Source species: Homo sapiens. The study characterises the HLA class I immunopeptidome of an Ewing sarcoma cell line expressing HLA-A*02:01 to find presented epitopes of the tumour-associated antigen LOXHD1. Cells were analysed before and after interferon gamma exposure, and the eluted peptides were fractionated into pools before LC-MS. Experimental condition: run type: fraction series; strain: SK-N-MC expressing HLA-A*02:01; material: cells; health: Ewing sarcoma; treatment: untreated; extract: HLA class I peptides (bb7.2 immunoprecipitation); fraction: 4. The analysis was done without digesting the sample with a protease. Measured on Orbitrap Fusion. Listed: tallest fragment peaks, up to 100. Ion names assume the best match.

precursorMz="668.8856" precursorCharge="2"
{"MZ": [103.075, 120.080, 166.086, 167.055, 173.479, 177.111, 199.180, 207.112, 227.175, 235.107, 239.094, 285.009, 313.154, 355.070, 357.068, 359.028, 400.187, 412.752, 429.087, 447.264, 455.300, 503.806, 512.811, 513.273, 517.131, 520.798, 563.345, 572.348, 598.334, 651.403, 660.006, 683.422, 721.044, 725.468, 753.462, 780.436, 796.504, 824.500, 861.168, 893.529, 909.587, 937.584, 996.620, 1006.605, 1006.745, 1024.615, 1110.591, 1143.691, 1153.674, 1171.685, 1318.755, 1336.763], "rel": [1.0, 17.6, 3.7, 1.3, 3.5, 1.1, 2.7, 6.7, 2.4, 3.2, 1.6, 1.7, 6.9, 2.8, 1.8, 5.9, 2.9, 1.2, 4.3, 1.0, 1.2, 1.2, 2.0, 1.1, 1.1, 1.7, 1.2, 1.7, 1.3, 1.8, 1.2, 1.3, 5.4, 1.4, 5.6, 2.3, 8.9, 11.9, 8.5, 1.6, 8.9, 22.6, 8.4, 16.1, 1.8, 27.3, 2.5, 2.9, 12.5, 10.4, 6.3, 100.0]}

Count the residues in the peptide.
The peptide is 11 residues long.

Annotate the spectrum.
- 166.086: y1
- 313.154: y2
- 400.187: y3
- 513.273: y4
- 1110.591: y9
- 227.175: b2
- 753.462: b6
- 824.500: b7
- 412.752: b7^2+
- 937.584: b8
- 1024.615: b9
- 512.811: b9^2+
- 1171.685: b10
- 1006.605: b9-18
- 503.806: b9-18^2+
- 1153.674: b10-18
- 199.180: a2
- 725.468: a6
- 796.504: a7
- 909.587: a8
- 996.620: a9
- 1143.691: a10
- 1336.763: prec
- 207.112: internal SF-28
- 235.107: internal SF
- 120.080: F immonium

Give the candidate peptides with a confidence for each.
{"LLLREQALSFF": "99%"}